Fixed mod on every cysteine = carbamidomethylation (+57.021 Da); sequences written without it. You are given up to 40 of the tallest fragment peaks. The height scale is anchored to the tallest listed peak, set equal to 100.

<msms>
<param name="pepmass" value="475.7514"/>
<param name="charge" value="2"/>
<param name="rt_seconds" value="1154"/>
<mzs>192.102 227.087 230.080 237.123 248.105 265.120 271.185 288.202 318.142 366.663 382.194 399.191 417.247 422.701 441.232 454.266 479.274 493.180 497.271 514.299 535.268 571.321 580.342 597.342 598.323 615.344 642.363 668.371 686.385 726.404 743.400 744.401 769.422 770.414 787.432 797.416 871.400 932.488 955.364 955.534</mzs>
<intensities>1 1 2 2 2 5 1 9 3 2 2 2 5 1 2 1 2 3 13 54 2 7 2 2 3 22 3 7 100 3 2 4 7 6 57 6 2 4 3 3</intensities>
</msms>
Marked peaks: 288.202 y2 +IR; 417.247 y3 +E; 514.299 y4 +P; 615.344 y5 +T; 686.385 y6 +A; 787.432 y7 +T; 265.120 b2 +YT; 497.271 y4-NH3; 597.342 y5-H2O; 598.323 y5-NH3; 668.371 y6-H2O; 769.422 y7-H2O; 770.414 y7-NH3; 318.142 b3-H2O; 237.123 a2; 399.191 internal ATPE; 441.232 internal TPEI
ID: YTATPEIR [very strong]
PTMs: none
Molecular formula: C42H67N11O14
Theoretical neutral mass: 949.4869 Da
Share of listed intensity explained: 82%
Bonds covered: 6 of 7
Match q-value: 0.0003
Protein: DUF3575 domain-containing protein (SAMN05444388_104139, A0A1M5ME02)
Location: 69-76
Species: Flavobacterium johnsoniae
Specificity: one end was not made by the enzyme
Order taken from the database: I7-R8

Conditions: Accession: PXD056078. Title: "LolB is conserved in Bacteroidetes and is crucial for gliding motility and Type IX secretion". Organism of origin: Flavobacterium johnsoniae. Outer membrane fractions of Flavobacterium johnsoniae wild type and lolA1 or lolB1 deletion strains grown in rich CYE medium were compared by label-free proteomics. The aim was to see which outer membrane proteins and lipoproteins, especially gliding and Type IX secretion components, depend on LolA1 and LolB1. The protease here was trypsin. Mass spectrometer used: timsTOF Pro.